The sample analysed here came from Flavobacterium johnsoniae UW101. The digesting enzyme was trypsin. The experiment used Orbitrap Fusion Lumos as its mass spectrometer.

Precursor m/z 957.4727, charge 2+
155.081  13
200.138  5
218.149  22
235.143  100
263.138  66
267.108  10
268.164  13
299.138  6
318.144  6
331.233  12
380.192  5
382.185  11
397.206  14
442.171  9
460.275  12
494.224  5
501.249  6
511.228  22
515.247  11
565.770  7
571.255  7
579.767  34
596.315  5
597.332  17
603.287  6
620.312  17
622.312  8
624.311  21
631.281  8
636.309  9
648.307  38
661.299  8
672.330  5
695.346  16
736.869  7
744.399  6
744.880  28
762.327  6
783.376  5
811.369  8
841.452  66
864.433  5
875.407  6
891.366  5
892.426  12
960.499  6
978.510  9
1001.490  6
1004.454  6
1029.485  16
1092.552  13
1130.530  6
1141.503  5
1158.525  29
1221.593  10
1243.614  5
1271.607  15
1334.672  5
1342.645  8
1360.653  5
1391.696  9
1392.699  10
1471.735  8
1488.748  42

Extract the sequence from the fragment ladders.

For the precursor at m/z 957.4727 in charge state 2+, the neutral mass is 1912.931 Da.

y series from the C-terminal end, starting value H2O + H+ (19.018):
y2 218.149: +199.131 = a gap (could be A + K, in either order)
y3 331.233: +113.084 = L/I
y4 460.275: +129.042 = E
y5 597.332: +137.057 = H
y6 744.399: +147.067 = F
y7 841.452: +97.053 = P
y8 978.510: +137.058 = H
y9 1092.552: +114.042 = N
y10 1221.593: +129.041 = E
y11 1334.672: +113.079 = L/I
y12 1391.696: +57.024 = G
y13 1488.748: +97.052 = P
From the final y ion to the full peptide (MH+): 425.19 = an unresolved gap

Reading, N- to C-terminus: <425.19>PGLENHPFHEL<199.131> (unresolved stretches are given as masses). L is written for L/I.

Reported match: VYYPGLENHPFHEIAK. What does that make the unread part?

The gap of 425.19 is VYY, calculated 425.195.
The gap of 199.131 is AK, calculated 199.132.
The whole peptide comes to 1912.947 Da, against 1912.931 measured.

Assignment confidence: 99%
Matched peaks: y(2)+ = 218.149, y(3)+ = 331.233, y(4)+ = 460.275, y(5)+ = 597.332, y(6)+ = 744.399, y(7)+ = 841.452, y(8)+ = 978.510, y(9)+ = 1092.552, y(10)+ = 1221.593, y(11)+ = 1334.672, y(12)+ = 1391.696, y(13)+ = 1488.748, y(13)++ = 744.880, b(2)+ = 263.138, y(2)-H2O+ = 200.138, y(8)-H2O+ = 960.499, y(13)-NH3+ = 1471.735, a(2)+ = 235.143, int. PG = 155.081, int. HE = 267.108, int. PGL = 268.164, int. YPG = 318.144, int. HEI = 380.192, int. HPF = 382.185, int. PGLE = 397.206, int. PFHE = 511.228, int. PFHEI = 624.311, int. PGLENH = 648.307, int. PFHEIA = 695.346, y(12)+ M+1 = 1392.699